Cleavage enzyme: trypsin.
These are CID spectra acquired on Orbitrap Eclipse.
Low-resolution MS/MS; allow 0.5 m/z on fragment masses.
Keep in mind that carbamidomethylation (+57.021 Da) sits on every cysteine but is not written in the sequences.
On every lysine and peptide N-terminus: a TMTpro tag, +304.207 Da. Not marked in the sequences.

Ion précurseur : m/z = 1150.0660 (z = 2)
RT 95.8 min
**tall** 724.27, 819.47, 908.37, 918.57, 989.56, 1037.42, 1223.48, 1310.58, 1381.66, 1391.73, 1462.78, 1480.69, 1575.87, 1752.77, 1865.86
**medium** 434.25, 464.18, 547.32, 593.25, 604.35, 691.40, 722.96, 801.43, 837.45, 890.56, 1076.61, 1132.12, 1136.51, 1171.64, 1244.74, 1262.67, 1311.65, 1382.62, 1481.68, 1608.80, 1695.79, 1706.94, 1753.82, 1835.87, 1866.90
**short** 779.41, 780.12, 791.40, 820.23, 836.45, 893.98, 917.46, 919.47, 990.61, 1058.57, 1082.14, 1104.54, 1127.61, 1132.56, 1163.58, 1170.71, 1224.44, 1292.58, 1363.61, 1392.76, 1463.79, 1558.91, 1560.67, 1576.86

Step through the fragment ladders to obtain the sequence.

The precursor appears at m/z 1150.0660 with charge 2+; its neutral mass is 2298.117 Da.

The y-ion series, read from the C-terminus, with a start of 19.018 (water plus a proton):
y 464.18: +445.16 = a gap that this step does not resolve
y 593.25: +129.07 = E
y 724.27: +131.02 = M
y 837.45: +113.18 = L/I
y 908.37: +70.92 = A
y 1037.42: +129.05 = E
y 1136.51: +99.09 = V
y 1223.48: +86.97 = S
y 1310.58: +87.10 = S
y 1381.66: +71.08 = A
y 1480.69: +99.03 = V
y 1608.80: +128.11 = Q
y 1695.79: +86.99 = S
y 1752.77: +56.98 = G
y 1865.86: +113.09 = L/I
End of the y ladder to MH+: 433.26 = E with the terminal +304.21

b ions read from the N-terminal end; the starting point is a proton (1.007):
b1 434.25: +433.24 = E with the terminal +304.21
b2 547.32: +113.07 = L/I
b3 604.35: +57.03 = G
b4 691.40: +87.05 = S
b5 819.47: +128.07 = Q
b6 918.57: +99.10 = V
b7 989.56: +70.99 = A
b8 1076.61: +87.05 = S
b9 1163.58: +86.97 = S
b10 1262.67: +99.09 = V
b11 1391.73: +129.06 = E
b12 1462.78: +71.05 = A
b13 1575.87: +113.09 = L/I
b14 1706.94: +131.07 = M
b15 1835.87: +128.93 = E
How far from the last b ion to MH+ minus water? 445.24 = a gap that this step does not resolve

So far the sequence reads ELGSQVASSVEALME<445.16>, with masses in place of the unread parts. Leu and Ile weigh the same, so both are written L.

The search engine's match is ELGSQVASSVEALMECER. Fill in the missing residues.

Gap 445.16 -> C[Carbamidomethyl]ER (445.174)
Its calculated mass is 2298.116 Da, and the precursor gives 2298.117.

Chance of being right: 99%
Assigned peaks: 434.25 (b1+) | 464.18 (y3+) | 547.32 (b2+) | 593.25 (y4+) | 604.35 (b3+) | 691.40 (b4+) | 724.27 (y5+) | 791.40 (a5+) | 801.43 (b5-H2O+) | 819.47 (b5+) | 837.45 (y6+) | 890.56 (a6+) | 908.37 (y7+) | 918.57 (b6+) | 919.47 (b6+ isotope) | 989.56 (b7+) | 990.61 (b7+ isotope) | 1037.42 (y8+) | 1058.57 (b8-H2O+) | 1076.61 (b8+) | 1136.51 (y9+) | 1163.58 (b9+) | 1223.48 (y10+) | 1224.44 (y10+ isotope) | 1244.74 (b10-H2O+) | 1262.67 (b10+) | 1292.58 (y11-H2O+) | 1310.58 (y11+) | 1311.65 (y11+ isotope) | 1363.61 (y12-H2O+) | 1381.66 (y12+) | 1382.62 (y12+ isotope) | 1391.73 (b11+) | 1392.76 (b11+ isotope) | 1462.78 (b12+) | 1463.79 (b12+ isotope) | 1480.69 (y13+) | 1481.68 (y13+ isotope) | 1558.91 (b13-NH3+) | 1575.87 (b13+) | 1576.86 (b13+ isotope) | 1608.80 (y14+) | 1695.79 (y15+) | 1706.94 (b14+) | 1752.77 (y16+) | 1753.82 (y16+ isotope) | 1835.87 (b15+) | 1865.86 (y17+) | 1866.90 (y17+ isotope)